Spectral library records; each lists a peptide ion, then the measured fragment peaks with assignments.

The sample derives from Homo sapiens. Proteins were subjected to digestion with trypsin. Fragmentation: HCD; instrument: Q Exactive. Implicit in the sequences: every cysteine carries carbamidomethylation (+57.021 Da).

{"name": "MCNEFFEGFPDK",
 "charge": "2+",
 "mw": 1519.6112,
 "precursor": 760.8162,
 "peakList": [[120.081, 28, "immonium F"], [129.103, 26, "y1-H2O"], [130.066, 8], [130.087, 15, "y1-NH3"], [133.044, 11, "immonium C(cam)"], [136.076, 28], [147.113, 28, "y1"], [149.075, 40], [157.134, 12], [159.092, 10], [173.129, 36], [175.120, 15], [185.166, 11], [201.124, 19], [210.026, 9], [213.088, 17, "internal PD"], [244.094, 13, "internal NE"], [262.141, 14, "y2"], [264.084, 17, "a2"], [275.053, 10], [275.082, 15, "internal CN"], [292.080, 45, "b2"], [341.183, 8, "y3-H2O"], [342.130, 9], [359.194, 100, "y3"], [391.164, 14, "internal NEF"], [404.125, 16, "internal CNE"], [406.123, 9, "b3"], [506.262, 10, "y4"], [535.167, 10, "b4"], [563.285, 28, "y5"], [627.284, 8], [645.292, 13], [673.287, 51], [692.326, 22, "y6"], [839.396, 33, "y7"], [986.464, 23, "y8"], [1113.600, 17], [1115.510, 10, "y9"], [1229.552, 28, "y10"]]}
Probability: 99%